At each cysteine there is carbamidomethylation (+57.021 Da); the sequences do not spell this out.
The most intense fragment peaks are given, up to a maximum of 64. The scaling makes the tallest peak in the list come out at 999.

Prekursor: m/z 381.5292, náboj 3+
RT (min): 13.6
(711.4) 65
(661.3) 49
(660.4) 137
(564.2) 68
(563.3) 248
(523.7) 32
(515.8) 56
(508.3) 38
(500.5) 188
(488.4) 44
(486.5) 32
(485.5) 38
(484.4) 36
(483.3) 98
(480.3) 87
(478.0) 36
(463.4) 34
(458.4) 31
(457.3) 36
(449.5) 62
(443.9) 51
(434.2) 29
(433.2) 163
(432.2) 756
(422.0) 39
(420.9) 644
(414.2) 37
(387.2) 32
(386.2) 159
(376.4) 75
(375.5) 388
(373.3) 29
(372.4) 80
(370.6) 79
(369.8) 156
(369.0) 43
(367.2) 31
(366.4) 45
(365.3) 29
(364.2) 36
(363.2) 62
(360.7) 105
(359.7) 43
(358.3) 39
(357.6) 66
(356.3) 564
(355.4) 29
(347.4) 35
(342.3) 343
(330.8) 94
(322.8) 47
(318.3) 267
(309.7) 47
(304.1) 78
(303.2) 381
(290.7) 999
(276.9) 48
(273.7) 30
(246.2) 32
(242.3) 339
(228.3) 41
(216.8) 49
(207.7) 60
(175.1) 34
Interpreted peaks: 175.1: y1, 246.2: y2, 303.2: y3, 432.2: y4, 563.3: y5, 660.4: y6, 330.8: y6²⁺, 386.2: b4, 483.3: b5, 242.3: b5²⁺, 290.7: b6²⁺, 711.4: b7, 356.3: b7²⁺, 420.9: b8²⁺, 375.5: prec-H2O³⁺, 387.2: b4+i, 433.2: y4+i, 484.4: b5+i, 564.2: y5+i, 661.3: y6+i
Suggested sequence: ARSAPPMEGAR [firm, 99%]
Formula: C46H79N17O15S
Monoisotopic mass: 1141.5662 Da
Precursor mass error: -0.4 ppm
Bonds covered: 7 of 10
Precursor neutral mass: 1141.566 Da
Residues whose order the peaks leave open: A1-A4

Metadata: Spectra were recorded on Orbitrap Fusion ETD using CID fragmentation. Fragment tolerance: 0.5 m/z. Material: synthetic peptides.